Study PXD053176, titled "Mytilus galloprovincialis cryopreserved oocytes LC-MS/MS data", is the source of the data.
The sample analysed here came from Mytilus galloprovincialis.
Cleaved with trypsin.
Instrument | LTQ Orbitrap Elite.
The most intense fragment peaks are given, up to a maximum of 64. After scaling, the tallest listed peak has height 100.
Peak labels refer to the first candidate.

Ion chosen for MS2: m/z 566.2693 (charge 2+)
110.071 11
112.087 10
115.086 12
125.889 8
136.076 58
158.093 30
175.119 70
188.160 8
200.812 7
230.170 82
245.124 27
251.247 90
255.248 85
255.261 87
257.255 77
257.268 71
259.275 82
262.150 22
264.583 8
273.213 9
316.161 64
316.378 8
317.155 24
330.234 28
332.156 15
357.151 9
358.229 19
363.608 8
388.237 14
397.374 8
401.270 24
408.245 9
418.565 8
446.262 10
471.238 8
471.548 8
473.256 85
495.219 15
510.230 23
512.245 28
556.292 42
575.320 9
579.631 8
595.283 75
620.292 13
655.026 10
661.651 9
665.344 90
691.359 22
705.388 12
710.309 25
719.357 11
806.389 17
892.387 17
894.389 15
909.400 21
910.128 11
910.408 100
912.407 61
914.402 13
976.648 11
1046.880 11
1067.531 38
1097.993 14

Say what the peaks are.
y1 +R = 175.119, y2 +S = 262.150, y4 +YS = 512.245, b1 +[TMT6plex]-Q = 358.229, b2 +D = 473.256, b3 +M[Oxidation] = 620.292, y1-NH3 = 158.093, y2-NH3 = 245.124, y3-NH3 = 332.156, y4-NH3 = 495.219, y5-CH4SO = 595.283, y6-CH4SO = 710.309, b3-CH4SO = 556.292, b4-CH4SO = 719.357, b5-CH4SO = 806.389, a1 = 330.234, Imm-R-NH3 = 112.087, Imm-Y = 136.076, tag ion = 230.170

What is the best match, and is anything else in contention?
[TMT6plex]-QDM[Oxidation]YSSR (95%)